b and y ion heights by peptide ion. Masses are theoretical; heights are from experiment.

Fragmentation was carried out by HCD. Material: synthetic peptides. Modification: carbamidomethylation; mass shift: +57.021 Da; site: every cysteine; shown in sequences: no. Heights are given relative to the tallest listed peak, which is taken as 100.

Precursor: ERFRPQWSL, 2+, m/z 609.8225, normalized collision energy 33
132.10|11 <y1>
219.13|26 <y2>
286.15|11 <b2>
405.21|5 <y3>
407.72|5 <b6++>
500.76|5 <b7++>
544.28|37 <b8++>
545.30|100 <y8++>
589.32|16 <b4>
630.32|16 <y5>
786.43|5 <y6>
933.49|26 <y7>

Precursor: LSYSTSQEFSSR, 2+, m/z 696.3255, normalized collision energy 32
175.12|8 <y1>
201.12|27 <b2>
262.15|8 <y2>
349.18|22 <y3>
364.19|3 <b3>
377.18|2 <y6++>
420.70|2 <y7++>
451.22|4 <b4>
471.22|3 <y8++>
496.25|31 <y4>
596.27|2 <y10++>
625.29|30 <y5>
753.35|30 <y6>
840.38|73 <y7>
941.43|65 <y8>
1028.46|100 <y9>
1191.53|35 <y10>
1278.56|24 <y11>

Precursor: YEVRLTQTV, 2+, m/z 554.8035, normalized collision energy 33
118.09|41 <y1>
219.13|91 <y2>
274.64|2 <b4++>
293.11|69 <b2>
347.19|2 <y3>
381.71|9 <b6++>
392.18|3 <b3>
445.74|7 <b7++>
448.24|1 <y4>
496.26|5 <b8++>
548.28|37 <b4>
661.37|20 <b5>
717.43|22 <y6>
762.41|57 <b6>
816.49|62 <y7>
890.47|100 <b7>
945.54|21 <y8>
991.52|21 <b8>

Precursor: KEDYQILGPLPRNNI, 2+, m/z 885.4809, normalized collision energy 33
258.14|5 <b2>
373.17|16 <b3>
516.29|1 <y4>
536.24|6 <b4>
613.34|30 <y5>
664.29|11 <b5>
726.43|2 <y6>
762.91|2 <b13++>
777.38|18 <b6>
819.93|3 <b14++>
823.48|29 <y7>
880.50|100 <y8>
890.46|13 <b7>
947.48|3 <b8>
993.58|78 <y9>
1106.67|34 <y10>
1157.62|5 <b10>
1234.73|20 <y11>
1397.79|13 <y12>
1512.82|12 <y13>
1641.86|6 <y14>

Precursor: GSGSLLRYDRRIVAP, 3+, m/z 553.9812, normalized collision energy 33
116.07|33 <y1>
145.06|13 <b2>
187.11|11 <y2>
289.11|1 <b4>
356.23|100 <y6++>
413.75|1 <y7++>
495.28|4 <y8++>
555.36|2 <y5>
573.33|2 <y9++>
629.87|7 <y10++>
631.34|3 <b11++>
686.41|3 <y11++>
729.93|5 <y12++>
737.42|7 <b13++>
758.44|12 <y13++>
772.94|9 <b14++>
949.47|31 <b9>

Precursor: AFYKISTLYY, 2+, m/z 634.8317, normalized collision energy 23
182.08|56 <y1>
219.11|11 <b2>
345.14|58 <y2>
382.18|2 <b3>
458.23|2 <y3>
462.76|5 <b8++>
510.27|2 <b4>
525.78|2 <y8++>
544.29|6 <b9++>
559.28|2 <y4>
599.31|2 <y9++>
623.36|6 <b5>
646.31|1 <y5>
710.39|7 <b6>
759.39|2 <y6>
811.43|12 <b7>
887.49|6 <y7>
924.52|100 <b8>
1050.55|24 <y8>
1087.58|46 <b9>

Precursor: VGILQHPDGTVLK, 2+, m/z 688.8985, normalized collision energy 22
147.11|22 <y1>
260.20|19 <y2>
270.18|24 <b3>
383.27|20 <b4>
497.77|8 <y9++>
511.32|26 <b5>
517.33|28 <y5>
554.31|52 <y10++>
559.30|10 <b11++>
610.85|20 <y11++>
639.36|25 <y12++>
648.38|65 <b6>
729.41|100 <y7>
860.46|18 <b8>
866.47|84 <y8>
994.53|38 <y9>
1018.53|6 <b10>
1107.62|11 <y10>
1117.60|21 <b11>
1230.68|33 <b12>

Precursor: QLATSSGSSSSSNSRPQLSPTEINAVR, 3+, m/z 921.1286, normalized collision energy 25
242.15|44 <b2>
313.19|33 <b3>
414.23|11 <b4>
767.86|22 <b16++>
819.38|33 <b9>
884.97|22 <y16++>
928.48|33 <y17++>
972.00|44 <y18++>
1015.52|56 <y19++>
1059.03|33 <y20++>
1087.54|89 <y21++>
1131.06|89 <y22++>
1174.58|100 <y23++>
1225.10|100 <y24++>
1260.62|100 <y25++>

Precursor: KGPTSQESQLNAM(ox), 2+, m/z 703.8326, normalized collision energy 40
166.05|100 <y1>
186.12|3 <b2>
237.09|36 <y2>
300.16|1 <b6++>
351.13|4 <y3>
364.68|4 <b7++>
384.22|3 <b4>
408.20|3 <b8++>
471.26|2 <b5>
472.23|1 <b9++>
528.77|2 <b10++>
599.31|9 <b6>
621.31|2 <b12++>
728.36|15 <b7>
815.39|12 <b8>
943.45|20 <b9>
1056.53|7 <b10>
1170.57|3 <b11>

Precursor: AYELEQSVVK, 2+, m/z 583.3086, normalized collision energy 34
147.11|26 <y1>
235.11|100 <b2>
246.18|29 <y2>
345.25|14 <y3>
364.15|29 <b3>
401.74|1 <y7++>
432.28|36 <y4>
477.23|2 <b4>
560.34|31 <y5>
689.38|58 <y6>
802.47|73 <y7>
931.51|74 <y8>
1094.57|3 <y9>

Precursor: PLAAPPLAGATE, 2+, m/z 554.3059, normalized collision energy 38
148.06|66 <y1>
211.14|44 <b2>
249.11|100 <y2>
282.18|62 <b3>
320.15|2 <y3>
353.22|35 <b4>
377.17|1 <y4>
448.20|2 <y5>
450.27|48 <b5>
547.32|4 <b6>
658.34|3 <y7>
660.41|45 <b7>
731.45|9 <b8>
755.39|11 <y8>
788.47|24 <b9>
859.50|5 <b10>